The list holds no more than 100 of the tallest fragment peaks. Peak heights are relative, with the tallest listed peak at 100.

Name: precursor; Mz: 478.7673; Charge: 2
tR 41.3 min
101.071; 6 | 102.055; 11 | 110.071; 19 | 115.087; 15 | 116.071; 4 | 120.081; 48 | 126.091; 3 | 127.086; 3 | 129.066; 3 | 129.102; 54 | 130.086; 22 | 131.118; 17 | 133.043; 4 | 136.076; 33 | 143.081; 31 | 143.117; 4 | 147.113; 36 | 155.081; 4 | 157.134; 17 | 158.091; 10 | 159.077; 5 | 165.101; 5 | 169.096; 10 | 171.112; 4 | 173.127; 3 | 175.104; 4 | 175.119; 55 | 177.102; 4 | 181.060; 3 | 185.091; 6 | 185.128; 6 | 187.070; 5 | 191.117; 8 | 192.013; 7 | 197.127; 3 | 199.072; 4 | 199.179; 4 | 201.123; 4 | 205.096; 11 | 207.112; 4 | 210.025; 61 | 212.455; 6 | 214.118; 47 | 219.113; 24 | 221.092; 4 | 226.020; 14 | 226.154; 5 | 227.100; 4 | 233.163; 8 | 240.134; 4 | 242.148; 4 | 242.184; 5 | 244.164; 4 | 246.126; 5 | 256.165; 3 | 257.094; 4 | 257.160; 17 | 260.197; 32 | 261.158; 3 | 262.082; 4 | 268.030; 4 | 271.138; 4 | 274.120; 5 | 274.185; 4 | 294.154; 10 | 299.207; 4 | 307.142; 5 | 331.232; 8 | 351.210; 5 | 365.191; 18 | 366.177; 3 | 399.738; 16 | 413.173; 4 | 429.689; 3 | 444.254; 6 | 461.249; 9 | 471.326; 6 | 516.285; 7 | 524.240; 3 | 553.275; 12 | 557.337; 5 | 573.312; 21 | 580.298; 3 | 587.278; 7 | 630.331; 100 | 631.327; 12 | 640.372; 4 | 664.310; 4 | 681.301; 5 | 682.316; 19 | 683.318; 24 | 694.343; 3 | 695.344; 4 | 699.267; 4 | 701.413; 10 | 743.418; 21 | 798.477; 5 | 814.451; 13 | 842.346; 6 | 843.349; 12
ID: AAALGGGGGGLR (0.99)
Calculated mass: 955.5199 Da | Cleavages seen: 6 of 11 | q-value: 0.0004 | Protein's organism: Mus musculus | Observed mass: 955.520 Da | Order not fixed by the main ion series: G7-L11
Fragment matches:
y1: 175.119
y6: 516.285
y7: 573.312
y8: 630.331
y9: 743.418
y10: 814.451
b2: 143.081
b3: 214.118
y1-NH3: 158.091
a2: 115.087
int. ALG: 242.148
int. AAL: 256.165

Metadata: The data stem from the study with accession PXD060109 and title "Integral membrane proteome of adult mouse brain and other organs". The sample was prepared from Mus musculus. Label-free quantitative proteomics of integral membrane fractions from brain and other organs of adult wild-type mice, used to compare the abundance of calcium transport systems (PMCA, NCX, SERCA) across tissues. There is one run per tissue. Recorded for this sample: genotype: wild type; material: forebrain; extract: integral membrane fraction (carbonate-extracted); time: adult. The protease here was trypsin.